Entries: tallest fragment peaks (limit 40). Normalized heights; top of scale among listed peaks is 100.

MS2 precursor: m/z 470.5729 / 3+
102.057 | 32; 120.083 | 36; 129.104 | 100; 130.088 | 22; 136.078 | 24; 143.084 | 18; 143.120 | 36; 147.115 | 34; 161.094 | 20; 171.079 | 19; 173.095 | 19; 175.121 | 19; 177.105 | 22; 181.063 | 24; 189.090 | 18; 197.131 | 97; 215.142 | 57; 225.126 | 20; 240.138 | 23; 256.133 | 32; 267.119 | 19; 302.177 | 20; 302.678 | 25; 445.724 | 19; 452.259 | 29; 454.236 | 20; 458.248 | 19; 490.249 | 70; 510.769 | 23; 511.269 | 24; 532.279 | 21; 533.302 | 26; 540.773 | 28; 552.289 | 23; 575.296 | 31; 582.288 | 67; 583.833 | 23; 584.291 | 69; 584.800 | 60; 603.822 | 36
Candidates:
#1 ELSTAEM(ox)VEKEK, probability 90%
Molecular formula: C58H100N14O24S; Calculated monoisotopic mass: 1408.6756 Da; Error: +15.1 ppm; Backbone bonds with an ion: 5 of 11; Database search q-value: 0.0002; Source protein: Large ribosomal subunit protein uL29 (rpmC, A0A2R7ZTN3); Protein's organism: Carnobacterium divergens; Observed mass: 1408.697 Da; Residues whose order the peaks leave open: E1-L2, A5-V8, E9-E11
Peak identities: 102.057 a1+, 129.104 y1-H2O+, 130.088 y1-NH3+, 147.115 y1+, 215.142 a2+, 225.126 b2-H2O+, 302.177 a3+, 445.724 y7-H2O++, 458.248 y8-CH4SO++, 490.249 y8++, 533.302 y4+, 540.773 y9++, 552.289 y10-CH4SO++, 584.291 y10++

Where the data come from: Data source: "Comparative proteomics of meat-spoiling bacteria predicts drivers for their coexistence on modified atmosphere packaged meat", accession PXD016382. Conditions of this sample: material: bacterial cells; medium: meat simulation medium; time: exponential growth phase. Digestion protease: trypsin. Mass spectrometer: Q Exactive HF-X. Fragmentation method: HCD.